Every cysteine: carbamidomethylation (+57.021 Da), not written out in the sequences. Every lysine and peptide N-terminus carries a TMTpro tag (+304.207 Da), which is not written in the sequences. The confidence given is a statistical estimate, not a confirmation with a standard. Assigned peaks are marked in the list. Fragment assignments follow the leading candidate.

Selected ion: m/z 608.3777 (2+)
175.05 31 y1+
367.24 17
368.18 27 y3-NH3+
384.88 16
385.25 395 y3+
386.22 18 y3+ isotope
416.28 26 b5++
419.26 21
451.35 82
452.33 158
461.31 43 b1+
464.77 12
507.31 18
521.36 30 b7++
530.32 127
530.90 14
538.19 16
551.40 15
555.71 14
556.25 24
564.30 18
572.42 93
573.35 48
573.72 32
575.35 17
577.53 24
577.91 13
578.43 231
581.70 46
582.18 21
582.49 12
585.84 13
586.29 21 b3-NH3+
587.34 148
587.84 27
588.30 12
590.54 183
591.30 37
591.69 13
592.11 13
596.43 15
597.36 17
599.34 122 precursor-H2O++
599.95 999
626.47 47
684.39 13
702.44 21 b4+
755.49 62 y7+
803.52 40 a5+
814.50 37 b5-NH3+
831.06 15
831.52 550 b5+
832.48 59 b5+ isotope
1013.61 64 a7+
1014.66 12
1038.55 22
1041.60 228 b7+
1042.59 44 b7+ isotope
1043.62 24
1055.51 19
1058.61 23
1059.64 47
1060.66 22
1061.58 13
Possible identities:
* RAAVEPLR | 95%
Elemental formula: C47[13C]7H95N15[15N]2O14 | Intensity explained: 39% | Bond coverage: 4 of 7 | Measured neutral mass: 1214.741 Da | Order taken from the database: A2-V4, P6-L7

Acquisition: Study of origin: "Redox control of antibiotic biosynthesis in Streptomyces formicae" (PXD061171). The biological source of the sample is Streptomyces formicae. Experimental condition: material: whole-cell biomass; medium: SFM agar; time: 5 days growth. Protease: trypsin. Instrument: Orbitrap Eclipse (fragmentation by CID). Expect fragment mass errors of up to 0.5 m/z.